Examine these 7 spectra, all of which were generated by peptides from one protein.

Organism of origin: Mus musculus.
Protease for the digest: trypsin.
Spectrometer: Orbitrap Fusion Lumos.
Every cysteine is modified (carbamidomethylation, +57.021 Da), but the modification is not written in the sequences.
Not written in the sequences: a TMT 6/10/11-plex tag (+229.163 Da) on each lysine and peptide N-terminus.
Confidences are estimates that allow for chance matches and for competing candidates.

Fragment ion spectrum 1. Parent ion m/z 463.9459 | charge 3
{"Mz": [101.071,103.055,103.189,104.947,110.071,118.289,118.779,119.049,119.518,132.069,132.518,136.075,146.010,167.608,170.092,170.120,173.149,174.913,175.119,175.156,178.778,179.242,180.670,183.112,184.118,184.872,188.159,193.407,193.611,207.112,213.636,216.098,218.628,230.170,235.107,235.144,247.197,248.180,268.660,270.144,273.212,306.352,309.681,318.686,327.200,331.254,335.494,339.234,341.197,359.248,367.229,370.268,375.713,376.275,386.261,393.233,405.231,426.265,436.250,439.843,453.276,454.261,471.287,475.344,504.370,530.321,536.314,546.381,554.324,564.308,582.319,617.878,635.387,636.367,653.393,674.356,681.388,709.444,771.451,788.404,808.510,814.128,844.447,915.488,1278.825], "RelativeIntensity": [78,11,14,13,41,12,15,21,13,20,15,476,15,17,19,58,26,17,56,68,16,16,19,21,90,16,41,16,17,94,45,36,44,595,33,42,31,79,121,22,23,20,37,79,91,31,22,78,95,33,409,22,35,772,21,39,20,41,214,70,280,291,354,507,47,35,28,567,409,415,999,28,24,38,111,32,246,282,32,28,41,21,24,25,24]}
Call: HSQVYAVK - 99%
Identified fragments:
  376.275 y1
  475.344 y2
  546.381 y3
  709.444 y4
  808.510 y5
  367.229 b1
  184.118 b1++
  454.261 b2
  582.319 b3
  681.388 b4
  341.197 b4++
  844.447 b5
  915.488 b6
  359.248 y1-NH3
  436.250 b2-H2O
  218.628 b2-H2O++
  564.308 b3-H2O
  339.234 a1
  426.265 a2
  554.324 a3
  653.393 a4
  207.112 internal YA-CO
  216.098 internal SQ
  235.107 internal YA
  101.071 immonium Q
  110.071 immonium H
  136.075 immonium Y
  230.170 whole tag

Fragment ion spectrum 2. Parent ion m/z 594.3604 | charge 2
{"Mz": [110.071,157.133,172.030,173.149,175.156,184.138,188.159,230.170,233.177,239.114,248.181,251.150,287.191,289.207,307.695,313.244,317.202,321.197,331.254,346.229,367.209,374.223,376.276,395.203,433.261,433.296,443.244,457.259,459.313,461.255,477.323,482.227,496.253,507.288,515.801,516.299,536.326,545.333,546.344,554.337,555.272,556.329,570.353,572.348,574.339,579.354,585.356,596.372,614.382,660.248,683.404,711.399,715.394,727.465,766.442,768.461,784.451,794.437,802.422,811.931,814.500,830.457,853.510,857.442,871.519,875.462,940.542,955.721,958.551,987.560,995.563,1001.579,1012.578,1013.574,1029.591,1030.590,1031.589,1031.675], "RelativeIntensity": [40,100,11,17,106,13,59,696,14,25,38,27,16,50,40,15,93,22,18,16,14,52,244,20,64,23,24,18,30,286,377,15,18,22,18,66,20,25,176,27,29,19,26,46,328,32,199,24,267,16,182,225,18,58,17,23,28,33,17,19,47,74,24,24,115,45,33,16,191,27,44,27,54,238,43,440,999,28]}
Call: SGSLHTK - 99%
Identified fragments:
  376.276 y1
  477.323 y2
  614.382 y3
  727.465 y4
  814.500 y5
  871.519 y6
  317.202 b1
  374.223 b2
  461.255 b3
  574.339 b4
  711.399 b5
  459.313 y2-H2O
  596.372 y3-H2O
  853.510 y6-H2O
  443.244 b3-H2O
  556.329 b4-H2O
  794.437 b6-H2O
  289.207 a1
  346.229 a2
  433.261 a3
  546.344 a4
  683.404 a5
  585.356 precursor-H2O++
  395.203 internal GSLH
  110.071 immonium H
  230.170 whole tag

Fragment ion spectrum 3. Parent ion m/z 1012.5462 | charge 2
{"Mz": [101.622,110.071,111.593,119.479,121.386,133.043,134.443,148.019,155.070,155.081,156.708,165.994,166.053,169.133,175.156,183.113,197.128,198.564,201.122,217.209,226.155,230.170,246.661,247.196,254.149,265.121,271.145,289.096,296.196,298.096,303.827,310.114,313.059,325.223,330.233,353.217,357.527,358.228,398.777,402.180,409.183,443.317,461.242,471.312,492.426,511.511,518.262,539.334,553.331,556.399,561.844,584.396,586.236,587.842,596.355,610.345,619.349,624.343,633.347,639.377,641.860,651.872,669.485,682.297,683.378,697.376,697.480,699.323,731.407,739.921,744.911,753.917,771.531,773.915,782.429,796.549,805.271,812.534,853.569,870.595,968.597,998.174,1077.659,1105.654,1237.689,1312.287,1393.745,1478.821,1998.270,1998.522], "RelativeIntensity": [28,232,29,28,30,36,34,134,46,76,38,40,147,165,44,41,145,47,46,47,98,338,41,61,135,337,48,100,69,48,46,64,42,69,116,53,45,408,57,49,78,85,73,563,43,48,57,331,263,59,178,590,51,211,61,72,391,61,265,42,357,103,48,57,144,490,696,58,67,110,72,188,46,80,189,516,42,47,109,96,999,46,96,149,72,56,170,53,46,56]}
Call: QLILVGDHCQLGPVVM[Oxidation] - 98%
Identified fragments:
  166.053 y1
  265.121 y2
  461.242 y4
  518.262 y5
  358.228 b1
  471.312 b2
  584.396 b3
  697.480 b4
  796.549 b5
  853.569 b6
  968.597 b7
  1105.654 b8
  553.331 b8++
  633.347 b9++
  1393.745 b10
  697.376 b10++
  753.917 b11++
  782.429 b12++
  201.122 y2-CH4SO
  624.343 b9-H2O++
  744.911 b11-H2O++
  773.915 b12-NH3++
  330.233 a1
  443.317 a2
  556.399 a3
  669.485 a4
  1077.659 a8
  155.081 internal GP
  169.133 internal PV-CO
  197.128 internal PV
  254.149 internal GPV
  289.096 internal CQ
  296.196 internal PVV
  298.096 internal HC
  310.114 internal GDH
  353.217 internal GPVV
  402.180 internal CQL
  409.183 internal VGDH
  110.071 immonium H
  133.043 immonium C(cam)
  230.170 whole tag

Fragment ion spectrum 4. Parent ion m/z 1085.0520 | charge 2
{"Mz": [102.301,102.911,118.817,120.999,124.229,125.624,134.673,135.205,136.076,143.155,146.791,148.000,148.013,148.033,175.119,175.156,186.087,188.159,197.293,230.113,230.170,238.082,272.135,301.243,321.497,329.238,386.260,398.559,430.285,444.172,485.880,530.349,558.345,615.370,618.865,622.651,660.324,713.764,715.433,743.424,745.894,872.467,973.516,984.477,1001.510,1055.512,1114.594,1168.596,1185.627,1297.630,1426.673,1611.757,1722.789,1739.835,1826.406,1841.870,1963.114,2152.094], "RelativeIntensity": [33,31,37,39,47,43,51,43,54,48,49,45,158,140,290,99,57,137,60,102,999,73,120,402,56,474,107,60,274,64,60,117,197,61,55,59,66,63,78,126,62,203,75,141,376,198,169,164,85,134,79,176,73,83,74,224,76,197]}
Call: VTQGQEEIASSGTSYLNR - 99%
Identified fragments:
  175.119 y1
  984.477 y9
  1055.512 y10
  1168.596 y11
  1297.630 y12
  1426.673 y13
  1611.757 y15
  329.238 b1
  430.285 b2
  558.345 b3
  615.370 b4
  743.424 b5
  872.467 b6
  1001.510 b7
  1114.594 b8
  1185.627 b9
  272.135 y2-NH3
  1722.789 y16-NH3
  301.243 a1
  530.349 a3
  715.433 a5
  973.516 a7
  186.087 internal QG
  230.113 internal TQ
  444.172 internal GQEE
  136.076 immonium Y
  230.170 whole tag

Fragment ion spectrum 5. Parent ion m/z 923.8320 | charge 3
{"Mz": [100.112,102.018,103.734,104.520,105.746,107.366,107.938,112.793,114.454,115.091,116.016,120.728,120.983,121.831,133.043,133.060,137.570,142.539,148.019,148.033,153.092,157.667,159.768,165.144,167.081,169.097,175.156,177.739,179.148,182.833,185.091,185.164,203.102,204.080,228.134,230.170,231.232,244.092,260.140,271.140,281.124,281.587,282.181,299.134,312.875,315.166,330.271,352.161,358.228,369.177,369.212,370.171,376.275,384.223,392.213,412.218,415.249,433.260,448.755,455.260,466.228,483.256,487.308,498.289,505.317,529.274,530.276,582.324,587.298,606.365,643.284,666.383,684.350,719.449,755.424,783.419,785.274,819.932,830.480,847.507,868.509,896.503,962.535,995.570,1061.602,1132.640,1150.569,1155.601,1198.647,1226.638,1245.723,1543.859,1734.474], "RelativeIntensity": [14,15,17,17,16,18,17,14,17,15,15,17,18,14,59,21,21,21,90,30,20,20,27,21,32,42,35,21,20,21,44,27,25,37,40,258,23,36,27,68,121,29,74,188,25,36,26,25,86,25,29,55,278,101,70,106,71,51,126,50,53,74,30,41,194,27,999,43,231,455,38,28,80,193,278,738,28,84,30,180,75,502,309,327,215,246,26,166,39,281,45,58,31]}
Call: QGN[Deamidated]GPVLVCAPSNIAVDQLTEK - 99%
Identified fragments:
  376.275 y1
  505.317 y2
  606.365 y3
  719.449 y4
  847.507 y5
  962.535 y6
  1061.602 y7
  1132.640 y8
  1245.723 y9
  1543.859 y12
  358.228 b1
  415.249 b2
  530.276 b3
  587.298 b4
  684.350 b5
  783.419 b6
  896.503 b7
  995.570 b8
  1155.601 b9
  1226.638 b10
  487.308 y2-H2O
  830.480 y5-NH3
  755.424 a6
  868.509 a7
  1198.647 a10
  167.081 internal PS-H2O
  169.097 internal AP
  185.091 internal PS
  228.134 internal NI
  244.092 internal DQ
  281.124 internal PSN-H2O
  299.134 internal PSN
  315.166 internal SNI
  369.177 internal N[Deamidated]GPV
  370.171 internal APSN
  412.218 internal PSNI
  483.256 internal PSNIA
  582.324 internal PSNIAV
  133.043 immonium C(cam)
  230.170 whole tag

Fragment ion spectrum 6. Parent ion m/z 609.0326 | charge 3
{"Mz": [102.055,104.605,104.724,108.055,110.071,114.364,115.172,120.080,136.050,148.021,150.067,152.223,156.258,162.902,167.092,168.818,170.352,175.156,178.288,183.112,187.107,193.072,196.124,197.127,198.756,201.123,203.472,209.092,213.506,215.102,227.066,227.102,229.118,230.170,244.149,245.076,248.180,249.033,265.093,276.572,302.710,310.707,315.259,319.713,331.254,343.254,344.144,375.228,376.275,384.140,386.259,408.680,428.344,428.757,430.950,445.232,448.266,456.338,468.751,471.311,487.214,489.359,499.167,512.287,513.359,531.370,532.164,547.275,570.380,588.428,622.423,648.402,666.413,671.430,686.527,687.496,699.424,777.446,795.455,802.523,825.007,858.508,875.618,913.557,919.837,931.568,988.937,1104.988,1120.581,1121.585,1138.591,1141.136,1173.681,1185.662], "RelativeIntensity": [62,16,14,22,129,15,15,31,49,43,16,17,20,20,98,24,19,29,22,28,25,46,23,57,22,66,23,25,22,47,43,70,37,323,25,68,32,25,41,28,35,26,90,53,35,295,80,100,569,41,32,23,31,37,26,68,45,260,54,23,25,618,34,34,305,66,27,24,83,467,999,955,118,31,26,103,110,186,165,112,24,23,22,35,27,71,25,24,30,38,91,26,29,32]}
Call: LLGH[Oxidation]EVEDVVIK - 90%
Identified fragments:
  376.275 y1
  489.359 y2
  588.428 y3
  687.496 y4
  802.523 y5
  931.568 y6
  343.254 b1
  456.338 b2
  513.359 b3
  666.413 b4
  795.455 b5
  512.287 b7++
  1138.591 b8
  913.557 y6-H2O
  648.402 b4-H2O
  777.446 b5-H2O
  1120.581 b8-H2O
  315.259 a1
  428.344 a2
  187.107 internal DV-CO
  201.123 internal EV-CO
  215.102 internal DV
  227.066 internal ED-H2O
  229.118 internal EV
  245.076 internal ED
  344.144 internal VED
  102.055 immonium E
  110.071 immonium H
  230.170 whole tag
  1121.585 b8-H2O M+1

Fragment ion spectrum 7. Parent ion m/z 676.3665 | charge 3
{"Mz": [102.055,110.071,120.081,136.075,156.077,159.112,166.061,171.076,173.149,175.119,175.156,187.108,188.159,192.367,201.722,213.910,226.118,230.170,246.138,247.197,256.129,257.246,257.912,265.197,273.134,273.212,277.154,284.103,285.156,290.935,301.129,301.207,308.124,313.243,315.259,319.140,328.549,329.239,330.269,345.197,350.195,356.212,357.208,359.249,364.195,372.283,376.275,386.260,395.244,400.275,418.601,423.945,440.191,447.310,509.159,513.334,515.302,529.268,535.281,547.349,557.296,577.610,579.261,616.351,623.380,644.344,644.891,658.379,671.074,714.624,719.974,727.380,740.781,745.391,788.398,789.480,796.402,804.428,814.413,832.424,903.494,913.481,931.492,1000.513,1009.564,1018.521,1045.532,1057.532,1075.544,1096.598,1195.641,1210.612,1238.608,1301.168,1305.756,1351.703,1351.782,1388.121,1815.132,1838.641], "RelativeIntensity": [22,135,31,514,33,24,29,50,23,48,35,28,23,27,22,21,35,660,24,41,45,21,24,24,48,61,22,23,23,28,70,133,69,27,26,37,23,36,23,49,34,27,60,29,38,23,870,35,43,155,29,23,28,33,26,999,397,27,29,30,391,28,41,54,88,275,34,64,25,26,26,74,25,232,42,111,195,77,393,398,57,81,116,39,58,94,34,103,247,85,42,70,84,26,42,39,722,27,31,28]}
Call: AVDETSVSGYIYHK - 99%
Identified fragments:
  376.275 y1
  513.334 y2
  789.480 y4
  395.244 y4++
  1009.564 y6
  1096.598 y7
  814.413 y12++
  301.207 b1
  400.275 b2
  515.302 b3
  644.344 b4
  745.391 b5
  832.424 b6
  931.492 b7
  1018.521 b8
  1075.544 b9
  1238.608 b10
  1351.703 b11
  359.249 y1-NH3
  727.380 b5-H2O
  913.481 b7-H2O
  1000.513 b8-H2O
  1057.532 b9-H2O
  273.212 a1
  372.283 a2
  616.351 a4
  804.428 a6
  903.494 a7
  1210.612 a10
  159.112 internal SV-CO
  187.108 internal SV
  273.134 internal YH-CO
  277.154 internal YI
  301.129 internal YH
  308.124 internal SGY
  102.055 immonium E
  110.071 immonium H
  136.075 immonium Y
  230.170 whole tag

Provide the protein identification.
Regulator of nonsense transcripts 1 (Upf1, Q9EPU0).

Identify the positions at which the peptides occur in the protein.
AVDETSVSGYIYHK (437-450), LLGHEVEDVVIK (451-462), HSQVYAVK (479-486), QGNGPVLVCAPSNIAVDQLTEK (518-539), QLILVGDHCQLGPVVM (662-677), VTQGQEEIASSGTSYLNR (756-773), SGSLHTK (816-822).

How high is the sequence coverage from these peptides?
Coverage = 97/1124 residues = 9%.